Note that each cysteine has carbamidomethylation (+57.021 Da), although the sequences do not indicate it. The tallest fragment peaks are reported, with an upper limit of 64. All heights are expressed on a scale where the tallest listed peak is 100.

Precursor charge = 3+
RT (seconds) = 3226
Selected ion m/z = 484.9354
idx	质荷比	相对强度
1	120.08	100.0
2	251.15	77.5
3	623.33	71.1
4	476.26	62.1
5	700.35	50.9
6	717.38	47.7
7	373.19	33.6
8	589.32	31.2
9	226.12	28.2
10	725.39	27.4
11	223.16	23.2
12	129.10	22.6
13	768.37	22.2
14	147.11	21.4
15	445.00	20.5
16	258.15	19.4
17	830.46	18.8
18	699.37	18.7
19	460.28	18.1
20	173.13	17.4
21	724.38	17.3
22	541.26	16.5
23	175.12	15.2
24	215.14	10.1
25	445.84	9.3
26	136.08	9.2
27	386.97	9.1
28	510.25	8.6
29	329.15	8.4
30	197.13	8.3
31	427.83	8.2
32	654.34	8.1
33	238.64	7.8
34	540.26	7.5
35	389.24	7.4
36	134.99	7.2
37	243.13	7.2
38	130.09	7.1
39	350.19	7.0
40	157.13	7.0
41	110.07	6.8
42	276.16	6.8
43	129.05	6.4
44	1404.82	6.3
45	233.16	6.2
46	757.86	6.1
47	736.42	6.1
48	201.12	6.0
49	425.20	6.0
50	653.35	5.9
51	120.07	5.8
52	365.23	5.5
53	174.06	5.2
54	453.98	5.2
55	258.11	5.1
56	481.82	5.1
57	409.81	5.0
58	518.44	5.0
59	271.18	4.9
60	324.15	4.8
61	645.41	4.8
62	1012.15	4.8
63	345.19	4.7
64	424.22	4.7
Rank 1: HIPQFLQEALEK - 99%
Modified residues: none
Formula: C67H105N17O19
Backbone bonds with an ion: 9 of 11
Protein: General transcription factor 3C polypeptide 4 (GTF3C4, Q9UKN8)
Neutral mass: 1451.784 Da
Order not fixed by the main ion series: H1-I2, P3-Q4
Assignments: 110.07 imm(H); 120.08 imm(F); 129.10 y1-18; 130.09 y1-17; 147.11 y1; 215.14 internal LE-28; 223.16 a2; 226.12 internal PQ; 238.64 b4^2; 243.13 internal LE; 251.15 b2; 258.11 internal QE; 258.15 y2-18; 276.16 y2; 329.15 internal QEA; 350.19 y6-18^2; 373.19 internal PQF; 389.24 y3; 460.28 y4; 476.26 b4; 589.32 y5; 623.33 b5; 699.37 y6-18; 700.35 y6-17; 717.38 y6; 736.42 b6; 830.46 y7

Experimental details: Sample organism: Homo sapiens. Proteins were subjected to digestion with trypsin. For these spectra the fragmentation method was HCD.